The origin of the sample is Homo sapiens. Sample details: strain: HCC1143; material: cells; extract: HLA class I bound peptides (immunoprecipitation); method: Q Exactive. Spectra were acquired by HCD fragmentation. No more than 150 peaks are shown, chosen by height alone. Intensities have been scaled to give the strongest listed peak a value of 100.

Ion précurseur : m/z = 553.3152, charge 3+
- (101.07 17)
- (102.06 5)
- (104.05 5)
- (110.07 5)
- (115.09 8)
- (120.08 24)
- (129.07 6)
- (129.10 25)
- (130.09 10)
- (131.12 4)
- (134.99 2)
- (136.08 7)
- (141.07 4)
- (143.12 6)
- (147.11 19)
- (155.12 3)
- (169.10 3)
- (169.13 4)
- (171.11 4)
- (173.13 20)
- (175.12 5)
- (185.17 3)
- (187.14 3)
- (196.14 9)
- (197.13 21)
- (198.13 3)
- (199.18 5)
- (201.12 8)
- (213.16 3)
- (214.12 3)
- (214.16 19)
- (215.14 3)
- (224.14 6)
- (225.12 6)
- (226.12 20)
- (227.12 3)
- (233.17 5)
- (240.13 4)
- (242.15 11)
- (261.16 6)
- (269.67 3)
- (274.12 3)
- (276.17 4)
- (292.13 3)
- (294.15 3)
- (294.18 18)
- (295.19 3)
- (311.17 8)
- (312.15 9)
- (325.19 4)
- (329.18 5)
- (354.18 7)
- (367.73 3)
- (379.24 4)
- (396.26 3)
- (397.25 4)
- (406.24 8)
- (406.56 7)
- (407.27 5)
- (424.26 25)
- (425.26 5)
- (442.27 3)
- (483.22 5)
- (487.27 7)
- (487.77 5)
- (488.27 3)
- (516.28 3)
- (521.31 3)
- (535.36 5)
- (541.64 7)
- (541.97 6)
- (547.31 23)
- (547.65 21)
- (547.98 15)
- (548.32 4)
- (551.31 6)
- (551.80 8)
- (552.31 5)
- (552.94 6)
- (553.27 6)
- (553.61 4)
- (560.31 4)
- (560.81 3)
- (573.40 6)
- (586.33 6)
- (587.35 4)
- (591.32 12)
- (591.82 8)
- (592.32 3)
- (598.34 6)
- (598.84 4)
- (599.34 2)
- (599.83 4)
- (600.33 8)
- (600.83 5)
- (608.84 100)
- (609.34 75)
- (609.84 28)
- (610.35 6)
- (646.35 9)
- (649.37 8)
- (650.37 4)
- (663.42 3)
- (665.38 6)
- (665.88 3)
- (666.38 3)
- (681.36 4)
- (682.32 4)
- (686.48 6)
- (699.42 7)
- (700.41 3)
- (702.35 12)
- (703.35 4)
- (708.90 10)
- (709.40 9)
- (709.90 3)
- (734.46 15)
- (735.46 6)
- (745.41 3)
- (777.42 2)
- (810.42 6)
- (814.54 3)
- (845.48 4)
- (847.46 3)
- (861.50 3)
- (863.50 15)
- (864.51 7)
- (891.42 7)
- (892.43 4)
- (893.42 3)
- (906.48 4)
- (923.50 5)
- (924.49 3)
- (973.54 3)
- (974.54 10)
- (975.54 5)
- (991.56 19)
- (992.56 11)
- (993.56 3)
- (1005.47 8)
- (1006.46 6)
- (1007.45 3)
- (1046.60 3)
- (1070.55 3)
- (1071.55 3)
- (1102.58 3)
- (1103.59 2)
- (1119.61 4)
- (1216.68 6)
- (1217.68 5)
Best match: QLSLPQQEAQKIFK
Match probability: 0.99
Modified residues: none; Elemental formula: C75H124N20O22; Precursor error: +2.3 ppm; Intensity explained: 67%; Species: Homo sapiens
Ion assignments:
- y1, 147.11
- y2, 294.18
- y3, 407.27
- y4, 535.36
- y5, 663.42
- y6, 734.46
- y6²⁺, 367.73
- y7, 863.50
- y8, 991.56
- y9, 1119.61
- y9²⁺, 560.31
- y10, 1216.68
- y10²⁺, 608.84
- y11²⁺, 665.38
- y12²⁺, 708.90
- b2, 242.15
- b3, 329.18
- b4, 442.27
- y1-H2O, 129.10
- y1-NH3, 130.09
- y2-H2O, 276.17
- y7-H2O, 845.48
- y8-H2O, 973.54
- y8-NH3, 974.54
- y9-NH3, 1102.58
- y9-H2O²⁺, 551.31
- y10-H2O²⁺, 599.83
- y10-NH3²⁺, 600.33
- b2-H2O, 224.14
- b2-NH3, 225.12
- b3-H2O, 311.17
- b3-NH3, 312.15
- b4-H2O, 424.26
- b5-H2O, 521.31
- b6-H2O, 649.37
- b7-H2O, 777.42
- b8-H2O, 906.48
- a1, 101.07
- a2, 214.16
- precursor-H2O³⁺, 547.31
- LS-CO internal, 173.13
- PQ-CO internal, 198.13
- LS internal, 201.12
- PQ internal, 226.12
- IF-CO internal, 233.17
- IF internal, 261.16
- PQQ internal, 354.18
- PQQE internal, 483.22
- imm E, 102.06
- imm F, 120.08
- PQ internal+i, 227.12
- y2+i, 295.19
- b4-H2O+i, 425.26
- precursor-H2O³⁺+i, 547.65
- precursor-H2O³⁺+2i, 547.98
- precursor-H2O³⁺+3i, 548.32
- y9²⁺+i, 560.81
- y10-NH3²⁺+i, 600.83
- y10²⁺+i, 609.34
- y10²⁺+2i, 609.84
- y10²⁺+3i, 610.35
- y11²⁺+i, 665.88
- y11²⁺+2i, 666.38
- y12²⁺+i, 709.40
- y6+i, 735.46
- y7+i, 864.51
- y8-NH3+i, 975.54
- y8+i, 992.56
- y9-NH3+i, 1103.59
- y10+i, 1217.68